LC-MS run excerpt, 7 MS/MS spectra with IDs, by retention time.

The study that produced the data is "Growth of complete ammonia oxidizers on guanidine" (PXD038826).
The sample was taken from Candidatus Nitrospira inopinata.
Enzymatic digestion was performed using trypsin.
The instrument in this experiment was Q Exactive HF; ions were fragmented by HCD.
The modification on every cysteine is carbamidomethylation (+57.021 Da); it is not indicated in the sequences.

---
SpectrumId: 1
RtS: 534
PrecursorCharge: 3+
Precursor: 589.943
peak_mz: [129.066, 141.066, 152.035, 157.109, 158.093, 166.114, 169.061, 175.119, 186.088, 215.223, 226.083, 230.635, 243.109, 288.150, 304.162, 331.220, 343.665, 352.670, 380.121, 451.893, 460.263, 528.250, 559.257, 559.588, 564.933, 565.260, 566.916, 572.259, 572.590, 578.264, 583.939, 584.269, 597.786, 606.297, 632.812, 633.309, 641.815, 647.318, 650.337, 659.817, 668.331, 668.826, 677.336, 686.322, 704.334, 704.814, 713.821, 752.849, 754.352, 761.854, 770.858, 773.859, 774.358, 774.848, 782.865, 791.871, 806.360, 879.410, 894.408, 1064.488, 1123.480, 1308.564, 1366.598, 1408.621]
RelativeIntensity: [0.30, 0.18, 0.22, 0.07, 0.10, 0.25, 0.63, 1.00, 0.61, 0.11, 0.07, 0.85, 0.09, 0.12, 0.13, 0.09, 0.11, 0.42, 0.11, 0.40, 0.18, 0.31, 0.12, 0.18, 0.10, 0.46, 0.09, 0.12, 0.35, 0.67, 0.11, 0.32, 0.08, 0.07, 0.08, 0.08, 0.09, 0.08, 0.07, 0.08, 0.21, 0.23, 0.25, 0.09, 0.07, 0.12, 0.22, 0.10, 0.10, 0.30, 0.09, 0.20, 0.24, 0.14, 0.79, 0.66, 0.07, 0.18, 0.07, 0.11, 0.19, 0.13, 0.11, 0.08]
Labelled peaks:
175.119 y_1
331.220 y_2
166.114 y_2 2+
460.263 y_3
230.635 y_3 2+
288.150 y_4 2+
704.334 y_5
352.670 y_5 2+
606.297 y_9 2+
641.815 y_10 2+
677.336 y_11 2+
791.871 y_14 2+
528.250 y_14 3+
186.088 b_2
243.109 b_3
1064.488 b_11
1308.564 b_13
157.109 y_1-H2O
686.322 y_5-H2O
343.665 y_5-H2O 2+
597.786 y_9-NH3 2+
632.812 y_10-H2O 2+
633.309 y_10-NH3 2+
668.331 y_11-H2O 2+
668.826 y_11-NH3 2+
754.352 y_13-H2O 2+
782.865 y_14-H2O 2+
169.061 b_2-NH3
226.083 b_3-NH3
158.093 a_2
583.939 precursor-H2O 3+
584.269 precursor-NH3 3+
Top candidate: GQGGDAAHRVDEDERR
Confidence: 99%
Calculated monoisotopic mass: 1766.8044 Da
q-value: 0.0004
From protein: Trigger factor (tig, A0A0S4KS71)
Residues: 333-348
Residues whose order the peaks leave open: G1-Q2, G4-D5, H8-D11

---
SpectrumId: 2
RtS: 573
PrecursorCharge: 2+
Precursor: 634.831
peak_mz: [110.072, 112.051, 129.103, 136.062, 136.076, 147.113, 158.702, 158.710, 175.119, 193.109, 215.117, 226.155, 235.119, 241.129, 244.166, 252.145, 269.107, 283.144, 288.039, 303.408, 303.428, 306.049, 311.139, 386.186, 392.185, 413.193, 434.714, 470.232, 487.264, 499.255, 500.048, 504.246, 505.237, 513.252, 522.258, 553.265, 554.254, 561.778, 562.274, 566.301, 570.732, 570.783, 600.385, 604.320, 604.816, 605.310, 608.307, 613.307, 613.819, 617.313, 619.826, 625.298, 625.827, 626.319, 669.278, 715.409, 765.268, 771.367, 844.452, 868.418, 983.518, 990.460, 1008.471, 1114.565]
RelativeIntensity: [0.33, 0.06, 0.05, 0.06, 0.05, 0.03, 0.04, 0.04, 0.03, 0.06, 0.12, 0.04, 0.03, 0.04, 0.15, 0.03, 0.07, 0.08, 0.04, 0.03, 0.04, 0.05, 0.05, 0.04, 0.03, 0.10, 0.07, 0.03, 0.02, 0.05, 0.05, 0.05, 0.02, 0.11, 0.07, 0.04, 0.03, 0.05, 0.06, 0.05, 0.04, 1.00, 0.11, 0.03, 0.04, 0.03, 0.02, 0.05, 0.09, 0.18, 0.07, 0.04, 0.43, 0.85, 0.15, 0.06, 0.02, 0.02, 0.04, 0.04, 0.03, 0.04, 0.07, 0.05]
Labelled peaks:
147.113 y_1
244.166 y_2
600.385 y_5
715.409 y_6
844.452 y_7
566.301 y_9 2+
269.107 b_2
554.254 b_4
669.278 b_5
413.193 b_6 2+
513.252 b_8 2+
561.778 b_9 2+
129.103 y_1-H2O
226.155 y_2-H2O
1114.565 y_9-NH3
1008.471 b_8-NH3
504.246 b_8-H2O 2+
553.265 b_9-NH3 2+
625.827 precursor-H2O 2+
626.319 precursor-NH3 2+
110.072 Imm-H
562.274 b_9 2+ isotope
Top candidate: HMREDRLSPK
Confidence: 99%
Calculated monoisotopic mass: 1267.6455 Da
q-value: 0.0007
From protein: Multidrug efflux system protein (acrB, A0A0S4KMK0)
Residues: 421-430
Residues whose order the peaks leave open: L7-S8

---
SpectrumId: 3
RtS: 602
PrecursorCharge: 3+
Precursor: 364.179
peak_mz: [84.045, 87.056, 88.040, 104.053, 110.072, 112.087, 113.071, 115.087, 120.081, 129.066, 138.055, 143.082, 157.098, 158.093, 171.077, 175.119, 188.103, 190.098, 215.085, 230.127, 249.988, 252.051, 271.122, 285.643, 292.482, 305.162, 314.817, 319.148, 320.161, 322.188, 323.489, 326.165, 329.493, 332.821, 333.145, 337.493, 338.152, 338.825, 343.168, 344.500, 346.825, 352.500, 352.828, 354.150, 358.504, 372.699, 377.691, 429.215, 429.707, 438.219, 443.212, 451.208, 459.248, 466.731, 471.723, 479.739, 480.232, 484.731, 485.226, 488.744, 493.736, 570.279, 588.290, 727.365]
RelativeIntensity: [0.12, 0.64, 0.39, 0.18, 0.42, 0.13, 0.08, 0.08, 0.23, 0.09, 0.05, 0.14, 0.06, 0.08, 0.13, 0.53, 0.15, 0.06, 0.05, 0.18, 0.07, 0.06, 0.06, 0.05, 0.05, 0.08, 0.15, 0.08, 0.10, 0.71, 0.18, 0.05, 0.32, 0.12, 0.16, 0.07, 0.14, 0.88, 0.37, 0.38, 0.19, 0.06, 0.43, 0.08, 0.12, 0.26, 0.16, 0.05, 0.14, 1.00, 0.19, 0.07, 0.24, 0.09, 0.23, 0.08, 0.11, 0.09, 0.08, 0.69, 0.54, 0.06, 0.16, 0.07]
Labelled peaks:
175.119 y_1
322.188 y_2
459.248 y_3
230.127 y_3 2+
588.290 y_4
372.699 y_5 2+
438.219 y_6 2+
292.482 y_6 3+
488.744 y_7 2+
326.165 y_7 3+
158.093 y_1-NH3
305.162 y_2-NH3
570.279 y_4-H2O
285.643 y_4-H2O 2+
727.365 y_5-NH3
429.215 y_6-H2O 2+
429.707 y_6-NH3 2+
479.739 y_7-H2O 2+
480.232 y_7-NH3 2+
485.226 b_4-H2O
87.056 a_1
188.103 a_2
319.148 a_3
358.504 precursor-NH3 3+
84.045 Imm-E-H2O
104.053 Imm-M
110.072 Imm-H
112.087 Imm-R-NH3
120.081 Imm-F
Top candidate: NTMREHFR
Confidence: 99%
Calculated monoisotopic mass: 1089.5138 Da
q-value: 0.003
From protein: Proteasome subunit beta (prcB, A0A0S4KUX8)
Residues: 201-208
Residues whose order the peaks leave open: none

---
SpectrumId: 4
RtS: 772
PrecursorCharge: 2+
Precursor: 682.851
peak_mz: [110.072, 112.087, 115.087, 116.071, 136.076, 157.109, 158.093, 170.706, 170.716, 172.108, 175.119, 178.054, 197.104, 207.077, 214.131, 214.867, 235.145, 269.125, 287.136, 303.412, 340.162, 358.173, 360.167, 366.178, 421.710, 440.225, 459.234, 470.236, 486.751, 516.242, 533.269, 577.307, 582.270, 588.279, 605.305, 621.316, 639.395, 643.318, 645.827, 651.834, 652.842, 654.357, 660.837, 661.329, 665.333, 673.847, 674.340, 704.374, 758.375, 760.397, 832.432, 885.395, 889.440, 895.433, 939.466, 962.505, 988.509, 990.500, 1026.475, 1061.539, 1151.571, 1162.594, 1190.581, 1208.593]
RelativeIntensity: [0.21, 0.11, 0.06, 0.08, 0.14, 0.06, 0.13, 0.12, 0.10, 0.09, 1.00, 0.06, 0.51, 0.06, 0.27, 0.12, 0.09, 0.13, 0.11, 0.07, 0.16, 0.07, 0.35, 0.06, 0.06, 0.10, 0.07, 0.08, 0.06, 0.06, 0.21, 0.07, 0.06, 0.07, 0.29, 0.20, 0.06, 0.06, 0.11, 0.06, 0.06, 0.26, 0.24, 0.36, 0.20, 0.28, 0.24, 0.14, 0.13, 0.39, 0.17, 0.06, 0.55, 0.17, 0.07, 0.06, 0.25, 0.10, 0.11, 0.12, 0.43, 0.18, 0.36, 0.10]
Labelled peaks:
175.119 y_1
533.269 y_5
661.329 y_6
760.397 y_7
988.509 y_9
1151.571 y_10
214.131 b_2
605.305 b_5
704.374 b_6
832.432 b_7
990.500 b_9
1061.539 b_10
1190.581 b_11
157.109 y_1-H2O
158.093 y_1-NH3
287.136 y_2-NH3
358.173 y_3-NH3
516.242 y_5-NH3
643.318 y_6-H2O
645.827 y_11-NH3 2+
197.104 b_2-NH3
360.167 b_3-NH3
459.234 b_4-NH3
588.279 b_5-NH3
486.751 b_9-H2O 2+
577.307 a_5
962.505 a_9
1162.594 a_11
673.847 precursor-H2O 2+
674.340 precursor-NH3 2+
112.087 Imm-R-NH3
136.076 Imm-Y
Top candidate: GRYVEVQGTAER
Confidence: 99%
Calculated monoisotopic mass: 1363.6844 Da
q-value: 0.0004
From protein: Ribonuclease PH (rph, A0A0S4KVY6)
Residues: 202-213
Residues whose order the peaks leave open: G1-R2, V4-E5, G8-T9
Apparently also in the isolation window: TTHMHHPYWR/2 at m/z 683.32, with b_3 340.162, y_4 621.316, y_5 758.375, y_6 895.433, y_7 1026.475

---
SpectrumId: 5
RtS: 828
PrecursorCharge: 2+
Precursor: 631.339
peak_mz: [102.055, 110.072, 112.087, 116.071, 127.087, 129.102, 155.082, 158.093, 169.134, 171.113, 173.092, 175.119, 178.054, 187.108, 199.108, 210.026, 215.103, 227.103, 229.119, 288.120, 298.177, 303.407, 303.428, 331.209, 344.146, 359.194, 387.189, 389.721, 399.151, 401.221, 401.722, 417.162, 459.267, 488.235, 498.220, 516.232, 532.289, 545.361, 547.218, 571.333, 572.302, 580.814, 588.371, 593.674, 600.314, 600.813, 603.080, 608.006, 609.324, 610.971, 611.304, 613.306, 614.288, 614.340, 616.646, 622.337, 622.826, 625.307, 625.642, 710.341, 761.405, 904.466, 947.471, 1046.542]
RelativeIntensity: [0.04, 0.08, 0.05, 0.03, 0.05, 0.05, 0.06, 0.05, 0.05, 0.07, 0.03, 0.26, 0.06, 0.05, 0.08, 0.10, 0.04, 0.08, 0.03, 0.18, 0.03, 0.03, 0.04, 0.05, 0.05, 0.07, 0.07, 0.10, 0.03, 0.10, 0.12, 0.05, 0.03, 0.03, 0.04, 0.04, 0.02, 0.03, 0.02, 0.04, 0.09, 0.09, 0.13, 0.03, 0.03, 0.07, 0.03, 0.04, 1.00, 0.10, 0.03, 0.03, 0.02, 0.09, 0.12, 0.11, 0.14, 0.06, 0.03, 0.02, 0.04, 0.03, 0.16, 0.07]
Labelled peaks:
175.119 y_1
459.267 y_4
389.721 y_6 2+
532.289 y_9 2+
580.814 y_10 2+
199.108 b_2
298.177 b_3
158.093 y_1-NH3
761.405 y_6-NH3
947.471 y_8-NH3
1046.542 y_9-NH3
572.302 y_10-NH3 2+
171.113 a_2
622.337 precursor-H2O 2+
622.826 precursor-NH3 2+
102.055 Imm-E
112.087 Imm-R-NH3
Top candidate: TPVGEYRVQGR
Confidence: 99%
Calculated monoisotopic mass: 1260.6575 Da
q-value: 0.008
From protein: DNA gyrase subunit A (gyrA, A0A0S4KRK0)
Residues: 724-734
Residues whose order the peaks leave open: G4-E5, Y6-R7, V8-G10

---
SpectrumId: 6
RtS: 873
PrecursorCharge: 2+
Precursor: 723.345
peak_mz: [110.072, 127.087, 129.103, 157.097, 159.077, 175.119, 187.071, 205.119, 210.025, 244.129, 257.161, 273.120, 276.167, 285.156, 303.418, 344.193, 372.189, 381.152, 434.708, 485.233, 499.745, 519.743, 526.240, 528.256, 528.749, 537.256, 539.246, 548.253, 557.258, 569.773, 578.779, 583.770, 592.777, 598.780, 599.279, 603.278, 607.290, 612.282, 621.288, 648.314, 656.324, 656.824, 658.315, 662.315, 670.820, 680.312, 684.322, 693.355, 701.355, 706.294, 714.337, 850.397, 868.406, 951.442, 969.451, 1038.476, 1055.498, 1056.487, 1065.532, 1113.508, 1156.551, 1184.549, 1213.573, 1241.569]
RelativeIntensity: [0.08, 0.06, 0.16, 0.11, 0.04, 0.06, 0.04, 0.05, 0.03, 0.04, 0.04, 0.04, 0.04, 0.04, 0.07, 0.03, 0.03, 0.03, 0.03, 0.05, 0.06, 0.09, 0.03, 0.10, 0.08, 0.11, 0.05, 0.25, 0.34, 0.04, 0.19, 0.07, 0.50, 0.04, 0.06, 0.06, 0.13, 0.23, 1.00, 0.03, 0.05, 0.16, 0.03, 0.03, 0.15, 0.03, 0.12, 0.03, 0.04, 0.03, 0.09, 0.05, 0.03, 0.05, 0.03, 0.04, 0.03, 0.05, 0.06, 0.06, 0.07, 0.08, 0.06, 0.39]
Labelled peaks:
205.119 y_2
1065.532 y_11
187.071 b_2
381.152 b_4
537.256 b_5
684.322 b_6
868.406 b_8
434.708 b_8 2+
969.451 b_9
485.233 b_9 2+
1056.487 b_10
528.749 b_10 2+
1113.508 b_11
557.258 b_11 2+
1184.549 b_12
592.777 b_12 2+
1241.569 b_13
621.288 b_13 2+
670.820 b_14 2+
244.129 y_3-H2O
372.189 y_5-H2O
850.397 b_8-H2O
951.442 b_9-H2O
1038.476 b_10-H2O
519.743 b_10-H2O 2+
548.253 b_11-H2O 2+
583.770 b_12-H2O 2+
612.282 b_13-H2O 2+
662.315 b_14-NH3 2+
159.077 a_2
656.324 a_6
1156.551 a_12
1213.573 a_13
714.337 precursor-H2O 2+
129.103 internal GV-CO
157.097 internal GV
273.120 internal SGAG
285.156 internal GAGV
110.072 Imm-H
Top candidate: GEGHRFPSTSGAGVS
Confidence: 99%
Calculated monoisotopic mass: 1444.6695 Da
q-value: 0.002
From protein: 4-diphosphocytidyl-2-C-methyl-D-erythritol kinase (ispE, A0A0S4KS95)
Residues: 302-316
Residues whose order the peaks leave open: G1-E2, G3-H4, P7-S8

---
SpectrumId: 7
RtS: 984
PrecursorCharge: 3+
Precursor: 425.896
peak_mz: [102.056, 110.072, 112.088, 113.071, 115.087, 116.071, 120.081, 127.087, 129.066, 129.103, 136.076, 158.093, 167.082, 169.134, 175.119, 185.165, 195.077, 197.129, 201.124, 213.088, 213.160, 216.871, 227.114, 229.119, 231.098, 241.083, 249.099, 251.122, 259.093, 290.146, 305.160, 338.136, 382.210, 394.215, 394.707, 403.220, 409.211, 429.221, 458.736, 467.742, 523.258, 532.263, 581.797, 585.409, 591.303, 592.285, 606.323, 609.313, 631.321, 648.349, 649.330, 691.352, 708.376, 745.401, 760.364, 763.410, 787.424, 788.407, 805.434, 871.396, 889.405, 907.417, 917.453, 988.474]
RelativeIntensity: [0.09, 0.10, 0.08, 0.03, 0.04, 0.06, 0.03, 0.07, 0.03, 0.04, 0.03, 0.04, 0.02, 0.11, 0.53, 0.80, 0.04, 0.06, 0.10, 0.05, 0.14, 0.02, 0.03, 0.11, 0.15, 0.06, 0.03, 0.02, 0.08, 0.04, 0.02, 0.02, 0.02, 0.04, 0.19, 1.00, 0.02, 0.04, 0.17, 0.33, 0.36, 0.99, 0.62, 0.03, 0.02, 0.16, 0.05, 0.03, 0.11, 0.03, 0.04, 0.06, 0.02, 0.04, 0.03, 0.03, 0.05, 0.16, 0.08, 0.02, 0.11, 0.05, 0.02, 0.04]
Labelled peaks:
175.119 y_1
290.146 y_2
609.313 y_4
305.160 y_4 2+
708.376 y_5
805.434 y_6
403.220 y_6 2+
467.742 y_7 2+
532.263 y_8 2+
581.797 y_9 2+
213.160 b_2
158.093 y_1-NH3
429.221 y_3-NH3
591.303 y_4-H2O
592.285 y_4-NH3
691.352 y_5-NH3
787.424 y_6-H2O
788.407 y_6-NH3
394.215 y_6-H2O 2+
394.707 y_6-NH3 2+
917.453 y_7-NH3
458.736 y_7-H2O 2+
523.258 y_8-H2O 2+
185.165 a_2
169.134 internal PV-CO
197.129 internal PV
201.124 internal VE-CO
229.119 internal VE
231.098 internal EE-CO
241.083 internal EE-H2O
259.093 internal EE
631.321 internal PVYRD
102.056 Imm-E
112.088 Imm-R-NH3
136.076 Imm-Y
Top candidate: LVEEPVYRDR
Confidence: 99%
Calculated monoisotopic mass: 1274.6619 Da
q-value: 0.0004
From protein: TldD/PmbA family protein (NITINOP_0809, A0A0S4KRE1)
Residues: 102-111
Residues whose order the peaks leave open: Y7-R8